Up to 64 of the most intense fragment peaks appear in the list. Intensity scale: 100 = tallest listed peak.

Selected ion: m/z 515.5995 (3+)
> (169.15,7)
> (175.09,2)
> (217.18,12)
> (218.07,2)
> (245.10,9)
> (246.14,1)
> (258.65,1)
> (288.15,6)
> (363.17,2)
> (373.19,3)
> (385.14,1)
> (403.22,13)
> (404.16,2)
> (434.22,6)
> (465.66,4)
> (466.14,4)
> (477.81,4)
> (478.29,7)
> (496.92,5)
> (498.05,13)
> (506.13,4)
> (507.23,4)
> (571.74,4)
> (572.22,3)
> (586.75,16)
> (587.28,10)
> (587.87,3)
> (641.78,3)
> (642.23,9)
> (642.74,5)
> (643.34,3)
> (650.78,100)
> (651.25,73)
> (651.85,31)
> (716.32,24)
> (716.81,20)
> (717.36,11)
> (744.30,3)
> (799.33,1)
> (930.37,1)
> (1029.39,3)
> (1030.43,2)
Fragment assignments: 175.09: y1, 217.18: a2, 245.10: b2, 373.19: b3, 403.22: y3, 404.16: y3 13C, 465.66: b8^2+, 571.74: b10^2+, 586.75: y10^2+, 642.23: y11-H2O^2+ or y11-NH3^2+, 650.78: y11^2+, 716.32: y12^2+, 930.37: b8, 1029.39: b9, 1030.43: b9 13C
Peptide candidates:
1. IMQNDRGDVIIDR, secure
Elemental formula: C63H109N21O22S; Calculated monoisotopic mass: 1543.7777 Da; Precursor mass error: -0.6 ppm; Intensity explained: 47%; Bond coverage: 7 of 12; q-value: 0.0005; From protein: General transcription and DNA repair factor IIH subunit TFB1 (TFB1, P32776); Observed mass: 1543.777 Da; Residues whose order the peaks leave open: N4-D8, I11-D12

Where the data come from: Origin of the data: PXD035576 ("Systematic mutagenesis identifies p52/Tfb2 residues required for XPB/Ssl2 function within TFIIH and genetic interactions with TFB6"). Organism of origin: Saccharomyces cerevisiae. Recorded for this sample: material: Rad3-protein A immunoprecipitate (TFIIH) from whole-cell extract; medium: CSM minus leucine; extract: IgG pull-down, TEV elution, trypsin digest. The sample was digested using trypsin. Spectra from Orbitrap Eclipse. Fragment tolerance: 0.5 m/z.